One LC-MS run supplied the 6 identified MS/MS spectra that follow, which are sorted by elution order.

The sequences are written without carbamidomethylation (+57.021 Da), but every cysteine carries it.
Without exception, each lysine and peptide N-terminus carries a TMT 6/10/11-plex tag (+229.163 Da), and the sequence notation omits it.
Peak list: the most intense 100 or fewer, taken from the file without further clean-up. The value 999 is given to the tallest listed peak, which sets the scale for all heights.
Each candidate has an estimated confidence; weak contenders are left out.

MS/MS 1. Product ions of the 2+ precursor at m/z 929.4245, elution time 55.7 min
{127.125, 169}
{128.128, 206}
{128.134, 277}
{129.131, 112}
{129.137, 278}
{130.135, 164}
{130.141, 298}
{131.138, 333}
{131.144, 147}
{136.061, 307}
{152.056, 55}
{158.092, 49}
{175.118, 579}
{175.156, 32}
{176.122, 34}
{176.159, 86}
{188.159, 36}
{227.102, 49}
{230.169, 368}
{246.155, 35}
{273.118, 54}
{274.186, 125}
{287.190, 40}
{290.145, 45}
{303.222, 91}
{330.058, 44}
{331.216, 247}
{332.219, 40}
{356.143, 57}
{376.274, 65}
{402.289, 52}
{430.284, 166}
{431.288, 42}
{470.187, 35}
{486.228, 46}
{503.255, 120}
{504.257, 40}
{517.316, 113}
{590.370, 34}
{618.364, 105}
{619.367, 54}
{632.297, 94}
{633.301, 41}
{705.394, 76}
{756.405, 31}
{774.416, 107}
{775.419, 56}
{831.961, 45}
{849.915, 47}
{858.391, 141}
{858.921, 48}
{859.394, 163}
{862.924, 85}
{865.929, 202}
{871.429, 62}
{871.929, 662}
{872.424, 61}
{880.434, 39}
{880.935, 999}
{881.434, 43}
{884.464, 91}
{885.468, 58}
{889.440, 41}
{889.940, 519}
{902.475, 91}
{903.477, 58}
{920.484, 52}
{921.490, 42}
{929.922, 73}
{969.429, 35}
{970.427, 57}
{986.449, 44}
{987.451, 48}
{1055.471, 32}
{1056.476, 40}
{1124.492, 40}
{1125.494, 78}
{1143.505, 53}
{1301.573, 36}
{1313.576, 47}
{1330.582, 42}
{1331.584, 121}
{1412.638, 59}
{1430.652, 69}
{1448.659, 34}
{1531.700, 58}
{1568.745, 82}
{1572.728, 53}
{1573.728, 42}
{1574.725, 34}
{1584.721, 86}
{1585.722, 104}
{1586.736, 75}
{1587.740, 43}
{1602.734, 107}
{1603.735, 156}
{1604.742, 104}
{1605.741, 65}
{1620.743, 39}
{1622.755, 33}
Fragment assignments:
m/z 175.118: y1+
m/z 290.145: y2+
m/z 503.255: y4+
m/z 632.297: y5+
m/z 858.391: y7+
m/z 986.449: y8+
m/z 331.216: b1+
m/z 430.284: b2+
m/z 517.316: b3+
m/z 618.364: b4+
m/z 705.394: b5+
m/z 158.092: y1-NH3+
m/z 273.118: y2-NH3+
m/z 486.228: y4-NH3+
m/z 969.429: y8-NH3+
m/z 1055.471: y9-H3PO4+
m/z 1330.582: y12-H3PO4+
m/z 774.416: b6-H3PO4+
m/z 902.475: b7-H3PO4+
m/z 303.222: a1+
m/z 402.289: a2+
m/z 590.370: a4+
m/z 880.434: precursor-H3PO4++
m/z 356.143: PEE internal
m/z 470.187: PEEN internal
m/z 230.169: tag ion
m/z 127.125: tag reporter
m/z 128.128: tag reporter
m/z 128.134: tag reporter
m/z 129.131: tag reporter
m/z 129.137: tag reporter
m/z 130.135: tag reporter
m/z 130.141: tag reporter
m/z 131.138: tag reporter
m/z 131.144: tag reporter
m/z 176.122: y1+ 13C
m/z 332.219: b1+ 13C
m/z 431.288: b2+ 13C
m/z 504.257: y4+ 13C
m/z 619.367: b4+ 13C
m/z 633.301: y5+ 13C
m/z 775.419: b6-H3PO4+ 13C
m/z 903.477: b7-H3PO4+ 13C
m/z 987.451: y8+ 13C
m/z 1056.476: y9-H3PO4+ 13C
Interpretation: TVSTSS[+79.9663]QPEENVDR (95%)
Backbone bonds with an ion: 11 of 13
Observed mass: 1856.834 Da

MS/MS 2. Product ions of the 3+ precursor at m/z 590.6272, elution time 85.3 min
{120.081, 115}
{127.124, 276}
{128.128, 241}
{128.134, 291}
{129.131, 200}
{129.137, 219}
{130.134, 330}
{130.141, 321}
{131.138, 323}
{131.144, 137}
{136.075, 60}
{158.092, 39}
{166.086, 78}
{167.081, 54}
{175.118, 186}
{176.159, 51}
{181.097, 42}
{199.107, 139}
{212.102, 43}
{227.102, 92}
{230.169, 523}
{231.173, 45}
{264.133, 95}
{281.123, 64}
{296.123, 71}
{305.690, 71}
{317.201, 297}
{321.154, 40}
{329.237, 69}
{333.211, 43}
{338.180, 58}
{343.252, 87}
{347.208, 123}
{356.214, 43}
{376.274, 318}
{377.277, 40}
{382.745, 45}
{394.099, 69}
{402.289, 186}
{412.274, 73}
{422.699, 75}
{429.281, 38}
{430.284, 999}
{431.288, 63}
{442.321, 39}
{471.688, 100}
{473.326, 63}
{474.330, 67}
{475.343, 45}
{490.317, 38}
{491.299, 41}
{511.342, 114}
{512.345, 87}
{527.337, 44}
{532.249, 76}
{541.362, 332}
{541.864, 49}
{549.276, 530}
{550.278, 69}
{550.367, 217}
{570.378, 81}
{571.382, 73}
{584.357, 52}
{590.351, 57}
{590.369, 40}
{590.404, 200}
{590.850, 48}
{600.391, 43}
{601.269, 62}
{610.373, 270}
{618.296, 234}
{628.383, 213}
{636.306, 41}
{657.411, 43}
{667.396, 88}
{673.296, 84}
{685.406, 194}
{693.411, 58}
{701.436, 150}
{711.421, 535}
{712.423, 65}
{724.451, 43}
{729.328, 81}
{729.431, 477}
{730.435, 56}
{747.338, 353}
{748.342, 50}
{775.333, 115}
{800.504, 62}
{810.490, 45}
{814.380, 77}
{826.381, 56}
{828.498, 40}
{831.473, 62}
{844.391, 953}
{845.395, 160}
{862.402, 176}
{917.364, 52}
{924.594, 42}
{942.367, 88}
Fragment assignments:
m/z 175.118: y1+
m/z 338.180: y2+
m/z 549.276: y4+
m/z 942.367: y7+
m/z 471.688: y7++
m/z 317.201: b1+
m/z 430.284: b2+
m/z 527.337: b3+
m/z 628.383: b4+
m/z 729.431: b5+
m/z 828.498: b6+
m/z 158.092: y1-NH3+
m/z 321.154: y2-NH3+
m/z 532.249: y4-NH3+
m/z 618.296: y5-H3PO4+
m/z 747.338: y6-H3PO4+
m/z 844.391: y7-H3PO4+
m/z 422.699: y7-H3PO4++
m/z 412.274: b2-H2O+
m/z 610.373: b4-H2O+
m/z 711.421: b5-H2O+
m/z 810.490: b6-H2O+
m/z 402.289: a2+
m/z 600.391: a4+
m/z 701.436: a5+
m/z 800.504: a6+
m/z 181.097: PT-H2O internal
m/z 199.107: PT internal
m/z 212.102: PN internal
m/z 227.102: PE internal
m/z 394.099: PES[+79.9663] internal
m/z 136.075: imm. Y
m/z 230.169: tag ion
m/z 127.124: tag reporter
m/z 128.128: tag reporter
m/z 128.134: tag reporter
m/z 129.131: tag reporter
m/z 129.137: tag reporter
m/z 130.134: tag reporter
m/z 130.141: tag reporter
m/z 131.138: tag reporter
m/z 131.144: tag reporter
m/z 231.173: tag ion 13C
m/z 431.288: b2+ 13C
m/z 550.278: y4+ 13C
m/z 712.423: b5-H2O+ 13C
m/z 730.435: b5+ 13C
m/z 748.342: y6-H3PO4+ 13C
m/z 845.395: y7-H3PO4+ 13C
Interpretation: SLPTTVPES[+79.9663]PNYR (99%)
Backbone bonds with an ion: 9 of 12
Observed mass: 1768.860 Da

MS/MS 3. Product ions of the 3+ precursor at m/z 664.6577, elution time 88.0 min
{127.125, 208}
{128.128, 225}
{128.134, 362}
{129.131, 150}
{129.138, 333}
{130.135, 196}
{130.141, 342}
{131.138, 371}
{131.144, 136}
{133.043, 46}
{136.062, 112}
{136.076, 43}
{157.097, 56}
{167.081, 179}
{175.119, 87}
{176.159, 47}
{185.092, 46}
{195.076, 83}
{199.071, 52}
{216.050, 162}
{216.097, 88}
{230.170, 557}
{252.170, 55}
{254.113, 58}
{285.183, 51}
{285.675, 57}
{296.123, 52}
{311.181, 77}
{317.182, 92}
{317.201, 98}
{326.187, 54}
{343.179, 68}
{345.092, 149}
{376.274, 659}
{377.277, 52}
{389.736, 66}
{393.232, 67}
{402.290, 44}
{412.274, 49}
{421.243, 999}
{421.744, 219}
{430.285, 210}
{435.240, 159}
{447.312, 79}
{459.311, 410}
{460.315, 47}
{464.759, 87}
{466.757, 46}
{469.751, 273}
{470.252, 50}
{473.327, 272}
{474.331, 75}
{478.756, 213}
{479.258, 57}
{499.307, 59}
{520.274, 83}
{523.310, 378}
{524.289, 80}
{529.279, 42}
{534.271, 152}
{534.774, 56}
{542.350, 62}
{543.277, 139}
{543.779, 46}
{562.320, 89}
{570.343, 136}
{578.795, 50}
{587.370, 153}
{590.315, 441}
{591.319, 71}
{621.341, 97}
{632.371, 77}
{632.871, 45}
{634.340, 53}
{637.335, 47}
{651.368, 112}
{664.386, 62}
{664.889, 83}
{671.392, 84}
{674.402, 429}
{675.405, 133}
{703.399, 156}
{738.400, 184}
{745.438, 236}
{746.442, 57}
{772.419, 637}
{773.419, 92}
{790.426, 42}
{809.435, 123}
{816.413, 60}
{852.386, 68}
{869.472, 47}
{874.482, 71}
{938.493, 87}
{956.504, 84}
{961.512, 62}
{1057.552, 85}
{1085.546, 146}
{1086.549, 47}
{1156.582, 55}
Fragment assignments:
m/z 376.274: y1+
m/z 523.310: y2+
m/z 651.368: y3+
m/z 326.187: y3++
m/z 738.400: y4+
m/z 809.435: y5+
m/z 317.201: b1+
m/z 430.285: b2+
m/z 590.315: b3+
m/z 703.399: b4+
m/z 459.311: y2-CH4SO+
m/z 587.370: y3-CH4SO+
m/z 634.340: y3-NH3+
m/z 674.402: y4-CH4SO+
m/z 745.438: y5-CH4SO+
m/z 874.482: y6-CH4SO+
m/z 961.512: y7-CH4SO+
m/z 412.274: b2-H2O+
m/z 772.419: b5-H3PO4+
m/z 852.386: b5-H2O+
m/z 869.472: b6-H3PO4+
m/z 956.504: b7-H3PO4+
m/z 1085.546: b8-H3PO4+
m/z 1156.582: b9-H3PO4+
m/z 402.290: a2+
m/z 562.320: a3+
m/z 675.405: a4+
m/z 133.043: imm. C(cam)
m/z 230.170: tag ion
m/z 127.125: tag reporter
m/z 128.128: tag reporter
m/z 128.134: tag reporter
m/z 129.131: tag reporter
m/z 129.138: tag reporter
m/z 130.135: tag reporter
m/z 130.141: tag reporter
m/z 131.138: tag reporter
m/z 131.144: tag reporter
m/z 377.277: y1+ 13C
m/z 460.315: y2-CH4SO+ 13C
m/z 591.319: b3+ 13C
m/z 746.442: y5-CH4SO+ 13C
m/z 773.419: b5-H3PO4+ 13C
m/z 1086.549: b8-H3PO4+ 13C
Interpretation: SLCLS[+79.9663]PSEASQM[+15.9949]K (99%)
Backbone bonds with an ion: 9 of 12
Observed mass: 1990.951 Da

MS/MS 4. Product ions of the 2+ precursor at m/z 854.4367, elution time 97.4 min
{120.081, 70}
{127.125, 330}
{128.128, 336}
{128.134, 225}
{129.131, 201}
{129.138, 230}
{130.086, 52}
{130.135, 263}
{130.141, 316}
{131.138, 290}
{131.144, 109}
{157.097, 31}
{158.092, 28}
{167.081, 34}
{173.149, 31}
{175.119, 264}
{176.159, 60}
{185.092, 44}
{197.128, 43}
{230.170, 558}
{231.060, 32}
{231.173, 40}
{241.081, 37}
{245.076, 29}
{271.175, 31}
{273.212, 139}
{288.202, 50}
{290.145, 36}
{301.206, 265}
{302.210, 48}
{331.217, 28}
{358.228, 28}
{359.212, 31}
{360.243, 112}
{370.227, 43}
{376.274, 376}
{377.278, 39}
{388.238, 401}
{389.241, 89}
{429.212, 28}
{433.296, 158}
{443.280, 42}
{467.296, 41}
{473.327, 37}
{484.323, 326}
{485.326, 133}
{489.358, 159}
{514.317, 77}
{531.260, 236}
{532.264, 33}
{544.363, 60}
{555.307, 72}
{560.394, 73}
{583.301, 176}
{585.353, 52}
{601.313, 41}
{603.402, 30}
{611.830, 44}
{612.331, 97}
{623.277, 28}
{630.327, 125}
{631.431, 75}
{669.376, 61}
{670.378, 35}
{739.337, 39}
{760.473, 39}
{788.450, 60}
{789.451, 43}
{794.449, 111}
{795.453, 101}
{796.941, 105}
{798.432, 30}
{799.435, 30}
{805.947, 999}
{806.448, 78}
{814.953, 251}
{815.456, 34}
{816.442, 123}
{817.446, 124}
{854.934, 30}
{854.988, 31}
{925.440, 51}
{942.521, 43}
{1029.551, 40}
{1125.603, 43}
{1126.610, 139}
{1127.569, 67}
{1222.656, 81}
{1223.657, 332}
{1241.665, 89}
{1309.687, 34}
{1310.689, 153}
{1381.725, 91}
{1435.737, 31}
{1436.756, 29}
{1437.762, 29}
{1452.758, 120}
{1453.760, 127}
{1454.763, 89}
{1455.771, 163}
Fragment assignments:
m/z 175.119: y1+
m/z 288.202: y2+
m/z 484.323: y4+
m/z 301.206: b1+
m/z 388.238: b2+
m/z 669.376: b5+
m/z 816.442: b6+
m/z 158.092: y1-NH3+
m/z 271.175: y2-NH3+
m/z 467.296: y4-NH3+
m/z 794.449: y8-H3PO4+
m/z 1125.603: y11-H3PO4+
m/z 1222.656: y12-H3PO4+
m/z 611.830: y12-H3PO4++
m/z 1309.687: y13-H3PO4+
m/z 370.227: b2-H2O+
m/z 798.432: b6-H2O+
m/z 273.212: a1+
m/z 360.243: a2+
m/z 788.450: a6+
m/z 429.212: PPSF internal
m/z 120.081: imm. F
m/z 230.170: tag ion
m/z 127.125: tag reporter
m/z 128.128: tag reporter
m/z 128.134: tag reporter
m/z 129.131: tag reporter
m/z 129.138: tag reporter
m/z 130.135: tag reporter
m/z 130.141: tag reporter
m/z 131.138: tag reporter
m/z 131.144: tag reporter
m/z 231.173: tag ion 13C
m/z 302.210: b1+ 13C
m/z 389.241: b2+ 13C
m/z 485.326: y4+ 13C
m/z 670.378: b5+ 13C
m/z 789.451: a6+ 13C
m/z 795.453: y8-H3PO4+ 13C
m/z 799.435: b6-H2O+ 13C
m/z 817.446: b6+ 13C
Interpretation: ASPPSFPSGS[+79.9663]PVLR (95%)
Backbone bonds with an ion: 7 of 13
Observed mass: 1706.859 Da

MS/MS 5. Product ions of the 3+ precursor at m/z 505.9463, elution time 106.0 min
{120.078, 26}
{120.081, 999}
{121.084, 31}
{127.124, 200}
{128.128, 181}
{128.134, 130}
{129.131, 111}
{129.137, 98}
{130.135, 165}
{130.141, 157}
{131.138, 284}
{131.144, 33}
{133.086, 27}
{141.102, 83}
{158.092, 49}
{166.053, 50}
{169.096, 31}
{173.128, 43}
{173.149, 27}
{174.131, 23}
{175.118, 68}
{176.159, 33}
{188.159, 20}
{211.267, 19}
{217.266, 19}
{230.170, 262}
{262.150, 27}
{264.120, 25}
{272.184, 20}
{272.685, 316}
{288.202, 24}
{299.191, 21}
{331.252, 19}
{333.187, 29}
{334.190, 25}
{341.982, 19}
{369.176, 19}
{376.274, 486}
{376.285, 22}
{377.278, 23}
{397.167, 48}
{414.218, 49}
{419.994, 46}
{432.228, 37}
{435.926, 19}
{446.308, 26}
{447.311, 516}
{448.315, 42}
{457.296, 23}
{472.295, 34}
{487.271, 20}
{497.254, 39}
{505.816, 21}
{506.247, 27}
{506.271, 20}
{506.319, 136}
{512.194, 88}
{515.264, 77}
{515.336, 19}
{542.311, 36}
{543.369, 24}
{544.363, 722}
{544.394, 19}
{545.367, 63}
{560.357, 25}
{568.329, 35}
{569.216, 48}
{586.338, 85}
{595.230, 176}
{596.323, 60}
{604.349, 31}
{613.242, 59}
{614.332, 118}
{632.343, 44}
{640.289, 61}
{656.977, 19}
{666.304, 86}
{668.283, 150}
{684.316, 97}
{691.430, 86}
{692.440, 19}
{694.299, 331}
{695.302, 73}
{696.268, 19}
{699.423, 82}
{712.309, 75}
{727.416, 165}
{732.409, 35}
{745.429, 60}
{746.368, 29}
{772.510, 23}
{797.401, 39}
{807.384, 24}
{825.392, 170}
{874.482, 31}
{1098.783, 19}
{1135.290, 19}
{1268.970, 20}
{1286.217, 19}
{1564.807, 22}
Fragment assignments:
m/z 376.274: y1+
m/z 447.311: y2+
m/z 544.363: y3+
m/z 272.685: y3++
m/z 691.430: y4+
m/z 397.167: b1+
m/z 512.194: b2+
m/z 613.242: b3+
m/z 712.309: b4+
m/z 825.392: b5+
m/z 414.218: b2-H3PO4+
m/z 515.264: b3-H3PO4+
m/z 595.230: b3-H2O+
m/z 614.332: b4-H3PO4+
m/z 694.299: b4-H2O+
m/z 727.416: b5-H3PO4+
m/z 807.384: b5-H2O+
m/z 874.482: b6-H3PO4+
m/z 369.176: a1+
m/z 684.316: a4+
m/z 797.401: a5+
m/z 141.102: PA-CO internal
m/z 169.096: PA internal
m/z 120.081: imm. F
m/z 230.170: tag ion
m/z 127.124: tag reporter
m/z 128.128: tag reporter
m/z 128.134: tag reporter
m/z 129.131: tag reporter
m/z 129.137: tag reporter
m/z 130.135: tag reporter
m/z 130.141: tag reporter
m/z 131.138: tag reporter
m/z 131.144: tag reporter
m/z 121.084: imm. F 13C
m/z 377.278: y1+ 13C
m/z 448.315: y2+ 13C
m/z 545.367: y3+ 13C
m/z 692.440: y4+ 13C
m/z 695.302: b4-H2O+ 13C
Interpretation: S[+79.9663]DTVLFPAK (99%)
Backbone bonds with an ion: 8 of 8
Observed mass: 1514.817 Da

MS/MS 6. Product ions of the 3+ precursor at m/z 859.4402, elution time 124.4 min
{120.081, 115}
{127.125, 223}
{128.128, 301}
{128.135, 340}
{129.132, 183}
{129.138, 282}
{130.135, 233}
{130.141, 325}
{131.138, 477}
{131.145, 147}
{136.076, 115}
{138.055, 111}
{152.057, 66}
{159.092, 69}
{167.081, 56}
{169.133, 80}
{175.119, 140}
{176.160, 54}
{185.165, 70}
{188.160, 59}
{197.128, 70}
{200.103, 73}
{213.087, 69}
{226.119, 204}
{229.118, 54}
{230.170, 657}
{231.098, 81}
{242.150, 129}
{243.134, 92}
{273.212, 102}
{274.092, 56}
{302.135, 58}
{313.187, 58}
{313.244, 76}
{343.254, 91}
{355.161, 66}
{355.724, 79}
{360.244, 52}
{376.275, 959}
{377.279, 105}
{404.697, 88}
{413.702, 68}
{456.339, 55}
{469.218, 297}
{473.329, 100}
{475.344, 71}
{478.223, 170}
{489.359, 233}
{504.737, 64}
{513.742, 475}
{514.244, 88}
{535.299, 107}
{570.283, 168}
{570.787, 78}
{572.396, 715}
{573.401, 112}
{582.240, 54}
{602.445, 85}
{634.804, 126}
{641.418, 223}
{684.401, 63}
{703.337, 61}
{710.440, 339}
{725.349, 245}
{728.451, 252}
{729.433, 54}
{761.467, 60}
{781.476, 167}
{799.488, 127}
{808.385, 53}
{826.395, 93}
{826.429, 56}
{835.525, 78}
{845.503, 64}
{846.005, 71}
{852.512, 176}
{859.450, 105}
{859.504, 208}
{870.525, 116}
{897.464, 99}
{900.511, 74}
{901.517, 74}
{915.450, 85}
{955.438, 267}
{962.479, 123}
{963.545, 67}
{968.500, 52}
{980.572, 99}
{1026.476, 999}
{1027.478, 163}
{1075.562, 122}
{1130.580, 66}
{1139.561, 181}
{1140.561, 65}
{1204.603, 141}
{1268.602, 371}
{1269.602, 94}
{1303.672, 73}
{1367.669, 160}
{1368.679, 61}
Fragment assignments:
m/z 376.275: y1+
m/z 475.344: y2+
m/z 572.396: y3+
m/z 826.429: y5+
m/z 897.464: y6+
m/z 968.500: y7+
m/z 725.349: b4+
m/z 826.395: b5+
m/z 955.438: b6+
m/z 1026.476: b7+
m/z 1139.561: b8+
m/z 1268.602: b9+
m/z 1367.669: b10+
m/z 641.418: y4-H3PO4+
m/z 728.451: y5-H3PO4+
m/z 799.488: y6-H3PO4+
m/z 870.525: y7-H3PO4+
m/z 808.385: b5-H2O+
m/z 962.479: b7-CH4SO+
m/z 1075.562: b8-CH4SO+
m/z 1204.603: b9-CH4SO+
m/z 1303.672: b10-CH4SO+
m/z 302.135: TEA internal
m/z 313.187: IQA internal
m/z 136.076: imm. Y
m/z 230.170: tag ion
m/z 127.125: tag reporter
m/z 128.128: tag reporter
m/z 128.135: tag reporter
m/z 129.132: tag reporter
m/z 129.138: tag reporter
m/z 130.135: tag reporter
m/z 130.141: tag reporter
m/z 131.138: tag reporter
m/z 131.145: tag reporter
m/z 377.279: y1+ 13C
m/z 573.401: y3+ 13C
m/z 1027.478: b7+ 13C
m/z 1140.561: b8+ 13C
m/z 1269.602: b9+ 13C
m/z 1368.679: b10+ 13C
Interpretation: QM[+15.9949]GYTEAIEVIQAASS[+79.9663]PVK (95%)
Backbone bonds with an ion: 13 of 18
Observed mass: 2575.299 Da

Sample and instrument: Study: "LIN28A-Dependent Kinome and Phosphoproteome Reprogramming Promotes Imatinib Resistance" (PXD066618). Species sampled: Homo sapiens. The study compares the proteome and phosphoproteome of the K562 chronic myeloid leukemia cell line with an imatinib-resistant derivative (ImR), cultured with or without imatinib, to find mediators of tyrosine kinase inhibitor resistance. Further TMT plexes compare ImR cells with LIN28A shRNA knockdown against scrambled control, and K562 cells overexpressing LIN28A against empty vector. Each run is a high-pH fraction of one multiplexed TMT-11plex pool, so conditions are mixed within each run. Protease for the digest: trypsin. Instrument: Q Exactive Plus (fragmentation by HCD).